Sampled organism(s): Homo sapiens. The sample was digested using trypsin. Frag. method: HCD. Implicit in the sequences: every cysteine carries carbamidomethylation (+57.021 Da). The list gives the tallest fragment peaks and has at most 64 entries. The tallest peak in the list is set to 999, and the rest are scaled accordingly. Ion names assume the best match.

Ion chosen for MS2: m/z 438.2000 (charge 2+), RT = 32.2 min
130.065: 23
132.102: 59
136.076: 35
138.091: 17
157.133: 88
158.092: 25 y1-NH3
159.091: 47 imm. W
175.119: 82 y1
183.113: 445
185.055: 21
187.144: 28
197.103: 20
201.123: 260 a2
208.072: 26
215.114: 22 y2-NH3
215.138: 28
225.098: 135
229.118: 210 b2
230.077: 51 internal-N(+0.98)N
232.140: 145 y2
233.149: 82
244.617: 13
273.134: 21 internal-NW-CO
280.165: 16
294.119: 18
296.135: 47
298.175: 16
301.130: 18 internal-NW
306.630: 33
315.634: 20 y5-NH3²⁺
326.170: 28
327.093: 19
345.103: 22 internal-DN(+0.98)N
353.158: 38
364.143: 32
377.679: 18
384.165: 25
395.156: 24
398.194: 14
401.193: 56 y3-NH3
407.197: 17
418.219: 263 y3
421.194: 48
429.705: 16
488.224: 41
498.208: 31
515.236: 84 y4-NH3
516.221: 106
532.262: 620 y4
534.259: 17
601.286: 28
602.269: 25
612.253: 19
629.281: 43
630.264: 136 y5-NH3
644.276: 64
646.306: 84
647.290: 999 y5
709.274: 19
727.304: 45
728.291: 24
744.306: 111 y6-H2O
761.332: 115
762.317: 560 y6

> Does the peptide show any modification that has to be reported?
Yep: deamidation on N3.

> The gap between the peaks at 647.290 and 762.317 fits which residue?
The spacing comes out at 115.027. That corresponds to aspartate (D), residue mass 115.027.

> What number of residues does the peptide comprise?
7 residues long.

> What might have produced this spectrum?
LDN(+0.98)NWGR (strong, 90%)

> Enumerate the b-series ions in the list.
b2.

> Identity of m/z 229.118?
That's b2 at m/z 229.118, in other words the first 2 residues (LD), charge 1+.